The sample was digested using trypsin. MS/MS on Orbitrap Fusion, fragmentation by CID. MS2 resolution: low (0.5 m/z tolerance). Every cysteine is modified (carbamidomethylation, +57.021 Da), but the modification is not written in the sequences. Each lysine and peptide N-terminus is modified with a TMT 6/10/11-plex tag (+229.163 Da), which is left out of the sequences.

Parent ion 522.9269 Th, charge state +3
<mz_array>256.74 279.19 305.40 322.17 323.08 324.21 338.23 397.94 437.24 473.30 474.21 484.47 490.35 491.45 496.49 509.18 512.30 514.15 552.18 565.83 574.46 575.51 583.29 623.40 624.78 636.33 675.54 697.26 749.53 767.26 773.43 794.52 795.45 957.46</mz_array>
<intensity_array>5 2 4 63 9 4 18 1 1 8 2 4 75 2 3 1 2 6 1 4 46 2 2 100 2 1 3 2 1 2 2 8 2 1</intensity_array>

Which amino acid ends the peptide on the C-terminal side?
Arginine (R).

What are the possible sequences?
RGS[Phospho]YPFIDFR - secure, 99%

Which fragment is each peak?
256.74 b(3)-98^2+, 322.17 y(2), 338.23 b(4)-98^2+, 490.35 prec-98^3+, 512.30 b(3)-98, 565.83 b(7)^2+, 574.46 b(8)-98^2+, 623.40 b(8)^2+, 675.54 b(4)-98, 794.52 y(6), 795.45 y(6) M+1, 957.46 y(7)

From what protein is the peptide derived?
3',5'-cyclic-AMP phosphodiesterase 7B (Pde7b, Q9QXQ1), residues 43 to 52.

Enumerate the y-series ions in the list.
y2, y6 and y7.